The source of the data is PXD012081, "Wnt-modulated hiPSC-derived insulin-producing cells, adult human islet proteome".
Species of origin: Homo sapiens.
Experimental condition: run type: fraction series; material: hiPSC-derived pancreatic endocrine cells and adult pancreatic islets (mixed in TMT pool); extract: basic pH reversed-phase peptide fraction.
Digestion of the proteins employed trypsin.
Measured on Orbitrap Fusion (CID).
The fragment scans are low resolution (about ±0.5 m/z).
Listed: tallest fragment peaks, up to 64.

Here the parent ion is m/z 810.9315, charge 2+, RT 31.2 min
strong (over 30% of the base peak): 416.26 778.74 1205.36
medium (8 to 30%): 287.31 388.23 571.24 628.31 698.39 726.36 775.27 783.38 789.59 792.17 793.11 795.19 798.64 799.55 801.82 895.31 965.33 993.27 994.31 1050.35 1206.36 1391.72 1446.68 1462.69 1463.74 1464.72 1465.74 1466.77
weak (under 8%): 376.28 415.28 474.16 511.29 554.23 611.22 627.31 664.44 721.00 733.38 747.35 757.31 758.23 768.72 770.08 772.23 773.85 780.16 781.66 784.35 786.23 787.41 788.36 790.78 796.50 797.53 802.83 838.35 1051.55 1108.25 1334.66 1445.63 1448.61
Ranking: {"(+229.16)-GEPGGVGPIGPP(+15.99)GER": "fair, 70%"}
Fragment ions: {"y13": 1205.36, "b2": 416.26, "parent-H2O 2+": 801.82, "y9": 895.31, "b9": 993.27, "y13 isotope": 1206.36, "a2": 388.23, "b7": 783.38, "b10": 1050.35, "y6": 628.31, "b6": 726.36, "b14": 1446.68, "y5": 571.24, "a6": 698.39, "b1": 287.31, "b5": 627.31, "y6-NH3": 611.22, "y8": 838.35, "y5-NH3": 554.23, "b7 isotope": 784.35, "y4": 474.16, "y14": 1334.66}